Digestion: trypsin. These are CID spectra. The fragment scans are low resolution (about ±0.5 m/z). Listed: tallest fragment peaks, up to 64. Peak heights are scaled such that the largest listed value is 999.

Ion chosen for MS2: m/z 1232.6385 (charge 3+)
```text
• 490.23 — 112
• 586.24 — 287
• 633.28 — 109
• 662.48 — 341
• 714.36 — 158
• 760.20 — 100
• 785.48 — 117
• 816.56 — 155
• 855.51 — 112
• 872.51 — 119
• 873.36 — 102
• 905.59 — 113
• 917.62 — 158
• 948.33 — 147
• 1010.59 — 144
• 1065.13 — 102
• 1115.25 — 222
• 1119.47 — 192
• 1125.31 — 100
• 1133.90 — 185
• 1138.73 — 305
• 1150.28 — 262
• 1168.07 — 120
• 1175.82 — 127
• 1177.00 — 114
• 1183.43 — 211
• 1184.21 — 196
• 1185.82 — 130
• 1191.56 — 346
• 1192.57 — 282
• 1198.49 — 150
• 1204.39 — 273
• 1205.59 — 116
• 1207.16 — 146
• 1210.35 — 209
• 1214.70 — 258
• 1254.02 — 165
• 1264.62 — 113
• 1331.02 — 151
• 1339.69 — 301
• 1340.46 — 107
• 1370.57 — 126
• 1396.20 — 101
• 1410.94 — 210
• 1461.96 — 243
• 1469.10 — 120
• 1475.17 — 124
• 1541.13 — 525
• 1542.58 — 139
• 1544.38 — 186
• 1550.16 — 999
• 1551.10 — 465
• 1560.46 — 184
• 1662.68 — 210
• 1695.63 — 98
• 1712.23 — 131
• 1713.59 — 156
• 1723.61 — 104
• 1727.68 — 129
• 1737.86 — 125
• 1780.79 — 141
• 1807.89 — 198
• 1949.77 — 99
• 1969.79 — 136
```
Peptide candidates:
#1 (ac)-ASAPTQPPLLPVTNPTAAGSAPASGGGGGLDAPIATPAFR [high, 90%]
Modified residues: acetylation on the N-terminus | Molecular formula: C163H259N45O53 | Monoisotopic mass: 3694.8955 Da | Explained intensity: 27% | Backbone bonds with an ion: 9 of 39 | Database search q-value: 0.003
Peak identities:
490.23  y4
662.48  y6
855.51  y8-NH3
872.51  y8
905.59  b9
1125.31  y26-H2O^2+
1133.90  y26^2+
1191.56  y27^2+
1214.70  b12
1339.69  y30^2+
1396.20  y31^2+
1544.38  b35-H2O^2+
1550.16  y34^2+